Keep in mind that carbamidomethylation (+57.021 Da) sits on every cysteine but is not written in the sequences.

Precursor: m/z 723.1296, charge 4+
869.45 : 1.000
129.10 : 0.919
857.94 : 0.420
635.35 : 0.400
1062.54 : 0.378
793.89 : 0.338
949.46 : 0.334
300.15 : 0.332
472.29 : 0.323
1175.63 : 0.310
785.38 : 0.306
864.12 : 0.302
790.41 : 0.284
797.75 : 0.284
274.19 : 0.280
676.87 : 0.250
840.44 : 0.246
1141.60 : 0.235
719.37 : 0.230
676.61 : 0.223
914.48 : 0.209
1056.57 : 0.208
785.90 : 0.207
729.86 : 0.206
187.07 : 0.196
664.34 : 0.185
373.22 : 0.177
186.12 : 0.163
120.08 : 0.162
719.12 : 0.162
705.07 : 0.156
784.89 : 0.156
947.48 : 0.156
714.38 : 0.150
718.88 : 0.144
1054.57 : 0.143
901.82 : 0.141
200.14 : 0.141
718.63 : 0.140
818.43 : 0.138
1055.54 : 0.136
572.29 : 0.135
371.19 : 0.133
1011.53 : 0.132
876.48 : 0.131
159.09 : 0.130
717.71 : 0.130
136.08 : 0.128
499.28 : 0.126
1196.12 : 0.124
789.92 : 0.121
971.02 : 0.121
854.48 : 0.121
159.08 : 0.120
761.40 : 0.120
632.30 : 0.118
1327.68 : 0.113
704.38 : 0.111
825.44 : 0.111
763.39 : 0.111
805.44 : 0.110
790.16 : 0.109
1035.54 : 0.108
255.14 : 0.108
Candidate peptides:
  GEIAKSYAELIKQMWSGKFSYVTPR (99%)
PTMs: none
Elemental formula: C133H205N33O37S
Monoisotopic mass: 2888.4895 Da
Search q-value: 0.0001
Protein's organism: Homo sapiens
Precursor neutral mass: 2888.489 Da
Assigned peaks: F immonium at 120.08, Y immonium at 136.08, a2 at 159.08, W immonium at 159.09, int GK at 186.12, b2 at 187.07, int AK at 200.14, y2-NH3 at 255.14, b3 at 300.15, b4 at 371.19, y3 at 373.22, y4 at 472.29, y8++ at 499.28, y14+++ at 572.29, y5 at 635.35, y11++ at 664.34, y23++++ at 676.61, y23++++ M+1 at 676.87, y18+++ at 714.38, parent-H2O++++ at 718.63, parent-H2O++++ M+1 at 718.88, y12++ at 729.86, y13-H2O++ at 784.89, y13-NH3++ at 785.38, y13++ at 793.89, y20+++ at 797.75, y21+++ at 840.44, y14++ at 857.94, y22+++ at 864.12, y7 at 869.45, y23+++ at 901.82, y15++ at 914.48, b9 at 949.46, y16++ at 971.02, y17++ at 1035.54, y9 at 1054.57, b10 at 1062.54, y10 at 1141.60, b11 at 1175.63, y20++ at 1196.12, y11 at 1327.68

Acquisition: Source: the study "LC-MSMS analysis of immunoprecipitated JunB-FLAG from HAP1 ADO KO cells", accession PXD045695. The sample was obtained from Homo sapiens. The study asks whether N-terminal cysteine proteins are acetylated by NatA or oxidised by the oxygen-sensing enzyme ADO. Here, FLAG-tagged JunB was immunoprecipitated from ADO knockout HAP1 cells treated with control siRNA or siRNA against NAA10 or NAA20, with two biological replicates each. The JunB N-terminal acetylation status was then determined by LC-MS/MS. Sample details: strain: HAP1; material: cells; genotype: ADO knockout, transfected with JUNB-FLAG plasmid; health: chronic myelogenous leukemia derived cell line; treatment: non-targeting control siRNA; dose: 25 nM siRNA; medium: IMDM; extract: JUNB-FLAG immunoprecipitation (Flag-Trap), Arg-C digest. Fragmentation by HCD; spectra measured on Orbitrap Eclipse.